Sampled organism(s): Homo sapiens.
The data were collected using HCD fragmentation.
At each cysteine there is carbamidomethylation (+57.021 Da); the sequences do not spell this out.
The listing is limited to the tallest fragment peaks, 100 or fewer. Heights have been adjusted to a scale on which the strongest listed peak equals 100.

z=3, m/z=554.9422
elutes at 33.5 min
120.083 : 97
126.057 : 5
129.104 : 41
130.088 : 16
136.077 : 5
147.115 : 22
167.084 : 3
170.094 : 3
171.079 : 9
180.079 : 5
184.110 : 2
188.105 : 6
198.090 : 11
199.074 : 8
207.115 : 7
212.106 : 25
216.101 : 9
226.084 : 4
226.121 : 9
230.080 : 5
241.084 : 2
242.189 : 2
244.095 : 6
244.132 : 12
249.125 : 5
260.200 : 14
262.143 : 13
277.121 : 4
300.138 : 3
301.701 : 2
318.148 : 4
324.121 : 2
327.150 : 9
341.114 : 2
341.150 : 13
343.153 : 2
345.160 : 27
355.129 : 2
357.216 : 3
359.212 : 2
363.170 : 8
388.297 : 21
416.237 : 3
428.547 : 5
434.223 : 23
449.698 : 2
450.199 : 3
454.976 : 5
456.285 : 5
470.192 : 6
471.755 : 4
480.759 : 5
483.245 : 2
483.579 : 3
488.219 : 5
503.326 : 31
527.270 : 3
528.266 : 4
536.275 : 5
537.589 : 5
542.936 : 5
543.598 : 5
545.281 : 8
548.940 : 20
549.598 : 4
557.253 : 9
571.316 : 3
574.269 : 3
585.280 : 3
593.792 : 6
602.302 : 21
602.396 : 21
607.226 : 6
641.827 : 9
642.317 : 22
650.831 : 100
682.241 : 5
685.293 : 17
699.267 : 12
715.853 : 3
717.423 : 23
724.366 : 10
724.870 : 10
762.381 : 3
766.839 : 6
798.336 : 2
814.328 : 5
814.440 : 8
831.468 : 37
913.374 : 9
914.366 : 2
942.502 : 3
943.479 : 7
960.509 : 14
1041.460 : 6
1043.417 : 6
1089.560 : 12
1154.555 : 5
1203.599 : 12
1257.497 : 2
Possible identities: {"QSFPNEENDVDKIK": 0.99}
Modified residues: none; Monoisotopic mass: 1661.7897 Da; Share of listed intensity explained: 79%; Organism: Homo sapiens; Observed mass: 1661.805 Da
Annotated peaks:
| m/z | ion |
|---|---|
| 147.115 | y1 |
| 260.200 | y2 |
| 388.297 | y3 |
| 503.326 | y4 |
| 602.396 | y5 |
| 301.701 | y5++ |
| 717.423 | y6 |
| 359.212 | y6++ |
| 831.468 | y7 |
| 416.237 | y7++ |
| 960.509 | y8 |
| 480.759 | y8++ |
| 1089.560 | y9 |
| 545.281 | y9++ |
| 1203.599 | y10 |
| 602.302 | y10++ |
| 650.831 | y11++ |
| 434.223 | y11+++ |
| 724.366 | y12++ |
| 483.245 | y12+++ |
| 216.101 | b2 |
| 363.170 | b3 |
| 574.269 | b5 |
| 129.104 | y1-H2O |
| 130.088 | y1-NH3 |
| 242.189 | y2-H2O |
| 814.440 | y7-NH3 |
| 942.502 | y8-H2O |
| 943.479 | y8-NH3 |
| 471.755 | y8-H2O++ |
| 536.275 | y9-H2O++ |
| 593.792 | y10-NH3++ |
| 641.827 | y11-H2O++ |
| 642.317 | y11-NH3++ |
| 715.853 | y12-NH3++ |
| 198.090 | b2-H2O |
| 199.074 | b2-NH3 |
| 345.160 | b3-H2O |
| 1043.417 | b9-H2O |
| 188.105 | a2 |
| 548.940 | parent-H2O+++ |
| 184.110 | PN-CO internal |
| 212.106 | PN internal |
| 226.084 | NE-H2O internal |
| 230.080 | ND internal |
| 244.095 | NE internal |
| 244.132 | DK internal |
| 341.150 | PNE internal |
| 357.216 | DKI internal |
| 456.285 | VDKI internal |
| 470.192 | PNEE internal |
| 488.219 | FPNE internal |
| 699.267 | PNEEND internal |
| 120.083 | F immonium |
| 483.579 | y12+++ isotope |
| 724.870 | y12++ isotope |